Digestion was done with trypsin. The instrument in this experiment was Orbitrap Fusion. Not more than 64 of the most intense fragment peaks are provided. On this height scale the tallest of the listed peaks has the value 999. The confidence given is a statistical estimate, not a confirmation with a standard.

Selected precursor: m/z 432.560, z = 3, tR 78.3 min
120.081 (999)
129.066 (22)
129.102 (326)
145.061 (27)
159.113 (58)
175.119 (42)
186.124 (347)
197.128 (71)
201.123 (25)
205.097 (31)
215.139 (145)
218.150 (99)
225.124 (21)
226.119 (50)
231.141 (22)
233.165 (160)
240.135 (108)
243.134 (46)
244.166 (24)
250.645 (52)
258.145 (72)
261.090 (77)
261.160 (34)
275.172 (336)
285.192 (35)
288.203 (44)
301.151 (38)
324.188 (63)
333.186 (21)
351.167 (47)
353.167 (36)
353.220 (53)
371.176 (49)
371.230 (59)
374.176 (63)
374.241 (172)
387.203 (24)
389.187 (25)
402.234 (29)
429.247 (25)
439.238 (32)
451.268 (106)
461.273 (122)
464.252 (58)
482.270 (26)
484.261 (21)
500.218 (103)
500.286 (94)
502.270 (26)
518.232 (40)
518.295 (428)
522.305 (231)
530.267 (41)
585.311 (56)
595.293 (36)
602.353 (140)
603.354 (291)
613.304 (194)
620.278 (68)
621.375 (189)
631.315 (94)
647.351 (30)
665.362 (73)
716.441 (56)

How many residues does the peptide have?
Peptide length = 12 residues.

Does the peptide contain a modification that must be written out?
No reportable modification.

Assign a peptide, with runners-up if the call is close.
EKMELFGSVGKA 0.99

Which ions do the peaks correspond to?
imm(F) at 120.081; GS internal at 145.061; GK internal at 186.124; y_2-NH3 at 201.123; FG internal at 205.097; EL-CO internal at 215.139; y_2 at 218.150; EL-H2O internal at 225.124; y_5++ at 231.141; LF-CO internal at 233.165; b_2-H2O at 240.135; EL internal at 243.134; y_6-H2O++ at 250.645; b_2 at 258.145; ME internal at 261.090; LF internal at 261.160; y_3 at 275.172; VGK internal at 285.192; GSVG internal at 301.151; y_7++ at 333.186; b_3-H2O at 371.176; MEL internal at 374.176; y_4 at 374.241; b_3 at 389.187; y_5 at 461.273; b_4-H2O at 500.218; y_6-H2O at 500.286; KMEL internal at 502.270; b_4 at 518.232; y_6 at 518.295; b_5-H2O at 613.304; b_5 at 631.315; y_7-H2O at 647.351; y_7 at 665.362

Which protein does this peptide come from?
Class II fructose-1,6-bisphosphate aldolase (fba, A0A3E2VSQ5, Enterocloster citroniae), residues 276 to 287; it is shared, with other genes numbering 2.

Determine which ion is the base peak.
The signal at m/z 120.081 corresponds to imm(F), namely the immonium ion of phenylalanine.